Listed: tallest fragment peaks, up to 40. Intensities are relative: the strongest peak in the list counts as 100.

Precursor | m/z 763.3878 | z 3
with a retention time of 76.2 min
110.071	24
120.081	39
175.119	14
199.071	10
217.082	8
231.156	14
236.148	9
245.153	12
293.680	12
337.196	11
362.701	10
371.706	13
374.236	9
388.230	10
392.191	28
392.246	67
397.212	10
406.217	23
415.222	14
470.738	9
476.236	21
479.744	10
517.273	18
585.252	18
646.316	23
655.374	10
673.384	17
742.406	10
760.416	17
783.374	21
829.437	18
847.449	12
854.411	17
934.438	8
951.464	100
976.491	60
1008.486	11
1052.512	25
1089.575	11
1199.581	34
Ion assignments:
175.119: y1
388.230: y3
517.273: y4
646.316: y5
783.374: y6
392.191: y6++
854.411: y7
951.464: y8
476.236: y8++
1052.512: y9
1199.581: y10
392.246: b1
673.384: b4
760.416: b5
847.449: b6
976.491: b7
1089.575: b8
934.438: y8-NH3
655.374: b4-H2O
742.406: b5-H2O
829.437: b6-H2O
199.071: SE-H2O internal
217.082: SE internal
585.252: PPSSSE internal
110.071: imm. H
120.081: imm. F
Proposed peptides:
#1 (tmtpro)-SPPSSSEIFTPAHEENVR | almost certain, 99%
Modifications: a TMTpro tag on the N-terminus
Elemental formula: C93[13C]7H155N25[15N]2O34
Calculated mass: 2287.1405 Da
Precursor mass error: +0.5 ppm
Bonds covered: 14 of 17
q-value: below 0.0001
Organism: Homo sapiens
Order taken from the database: P2-S4, N16-V17

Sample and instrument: Sample: Homo sapiens. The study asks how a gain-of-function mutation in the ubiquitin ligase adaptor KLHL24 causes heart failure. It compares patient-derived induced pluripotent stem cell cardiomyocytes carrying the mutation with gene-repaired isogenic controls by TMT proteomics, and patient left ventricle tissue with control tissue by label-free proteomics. Proteins were subjected to digestion with trypsin. The instrument was Orbitrap Exploris 480, and the fragmentation method was HCD.